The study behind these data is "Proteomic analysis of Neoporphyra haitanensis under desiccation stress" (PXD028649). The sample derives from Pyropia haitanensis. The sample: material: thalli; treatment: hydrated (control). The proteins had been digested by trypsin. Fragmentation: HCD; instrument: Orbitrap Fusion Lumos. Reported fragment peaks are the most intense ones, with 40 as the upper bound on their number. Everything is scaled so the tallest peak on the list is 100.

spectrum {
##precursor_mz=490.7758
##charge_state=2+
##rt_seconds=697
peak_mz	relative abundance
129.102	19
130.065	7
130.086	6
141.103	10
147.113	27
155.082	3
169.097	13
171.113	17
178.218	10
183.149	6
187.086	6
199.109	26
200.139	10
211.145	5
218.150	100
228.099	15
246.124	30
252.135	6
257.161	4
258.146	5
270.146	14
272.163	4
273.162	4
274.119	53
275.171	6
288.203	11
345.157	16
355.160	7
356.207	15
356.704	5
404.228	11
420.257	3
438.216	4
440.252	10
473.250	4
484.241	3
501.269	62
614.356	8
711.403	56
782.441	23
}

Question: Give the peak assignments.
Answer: y1 = 147.113; y2 = 275.171; y4 = 501.269; y5 = 614.356; y6 = 711.403; y6^2 = 356.207; y7 = 782.441; y8^2 = 440.252; b2 = 199.109; b3 = 270.146; y1-H2O = 129.102; y1-NH3 = 130.086; y2-H2O = 257.161; y2-NH3 = 258.146; y4-NH3 = 484.241; b3-H2O = 252.135; a2 = 171.113; internal PA-CO = 141.103; internal PA = 169.097; internal PL-CO = 183.149; internal PL = 211.145; internal PEQ = 355.160

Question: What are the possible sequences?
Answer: TPAPLPEQK
Conf.: 99%
Competing matches: none

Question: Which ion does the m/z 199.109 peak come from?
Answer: m/z 199.109 is assigned as b2, that is, the first 2 residues (TP), charge 1+.